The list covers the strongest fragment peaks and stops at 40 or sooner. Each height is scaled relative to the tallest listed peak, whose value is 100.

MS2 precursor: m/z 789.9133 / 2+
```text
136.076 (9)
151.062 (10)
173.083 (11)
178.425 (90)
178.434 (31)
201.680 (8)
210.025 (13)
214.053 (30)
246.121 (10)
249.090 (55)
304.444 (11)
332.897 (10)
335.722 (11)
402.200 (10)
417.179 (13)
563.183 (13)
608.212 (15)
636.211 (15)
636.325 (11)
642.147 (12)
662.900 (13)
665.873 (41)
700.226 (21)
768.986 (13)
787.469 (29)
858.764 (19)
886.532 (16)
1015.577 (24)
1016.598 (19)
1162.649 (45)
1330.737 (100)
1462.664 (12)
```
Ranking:
1) TM[+15.9949]PAFEVSLQALQK (very likely)
Modifications: oxidation on M2 | Elemental formula: C70H115N17O22S | Theoretical neutral mass: 1577.8123 Da | Mass error: -0.2 ppm | Source protein: Apolipoprotein B-100 (APOB, P04114) | Peptide ends: one end was not made by the enzyme | Order taken from the database: T1-M2, P3-A4, S8-K14
Fragment assignments: 249.090 b2+, 417.179 b4+, 665.873 y12++, 787.469 y7+, 886.532 y8+, 1015.577 y9+, 1162.649 y10+, 1330.737 y12+

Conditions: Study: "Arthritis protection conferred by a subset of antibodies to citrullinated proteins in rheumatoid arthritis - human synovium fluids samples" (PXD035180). organism=Homo sapiens. Sample conditions: material: synovial fluid, immunoprecipitated; clinical group: rheumatoid arthritis. Proteolysis was carried out with trypsin. The measurements used Orbitrap Fusion Lumos as the mass spectrometer and HCD for fragmentation.